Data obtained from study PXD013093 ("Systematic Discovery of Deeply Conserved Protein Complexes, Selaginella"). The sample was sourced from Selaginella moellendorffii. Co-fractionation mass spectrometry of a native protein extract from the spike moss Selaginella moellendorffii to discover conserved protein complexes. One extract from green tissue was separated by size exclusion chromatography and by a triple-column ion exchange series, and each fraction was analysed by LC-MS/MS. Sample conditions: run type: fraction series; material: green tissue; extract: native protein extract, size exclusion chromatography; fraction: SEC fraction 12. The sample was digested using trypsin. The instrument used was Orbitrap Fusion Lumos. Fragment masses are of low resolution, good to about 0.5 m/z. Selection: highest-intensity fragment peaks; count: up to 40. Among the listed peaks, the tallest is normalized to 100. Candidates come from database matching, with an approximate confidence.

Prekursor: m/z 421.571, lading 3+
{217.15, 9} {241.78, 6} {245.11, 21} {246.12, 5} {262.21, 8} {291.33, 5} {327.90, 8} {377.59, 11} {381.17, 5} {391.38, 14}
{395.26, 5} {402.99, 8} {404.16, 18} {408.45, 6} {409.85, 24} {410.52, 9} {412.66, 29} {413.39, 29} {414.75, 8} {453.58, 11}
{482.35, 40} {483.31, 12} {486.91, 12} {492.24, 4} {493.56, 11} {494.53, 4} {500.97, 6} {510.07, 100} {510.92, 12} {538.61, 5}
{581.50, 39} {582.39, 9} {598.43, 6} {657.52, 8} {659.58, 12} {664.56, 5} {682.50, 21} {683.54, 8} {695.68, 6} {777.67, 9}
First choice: DELKPVVSTFK (firm, 99%)
PTMs: none | Elemental formula: C58H95N13O18 | Bonds covered: 6 of 10 | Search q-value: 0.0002 | Observed mass: 1261.691 Da | Order taken from the database: D1-E2, P5-V6, T9-K11
Explained peaks: 217.15 = a2 | 241.78 = y4^2 | 245.11 = b2 | 291.33 = y5^2 | 391.38 = b7^2 | 395.26 = y3 | 453.58 = y8^2 | 482.35 = y4 | 483.31 = y4+i | 500.97 = y9-H2O^2 | 510.07 = y9^2 | 581.50 = y5 | 582.39 = y5+i | 664.56 = b6-H2O | 682.50 = b6 | 683.54 = b6+i | 777.67 = y7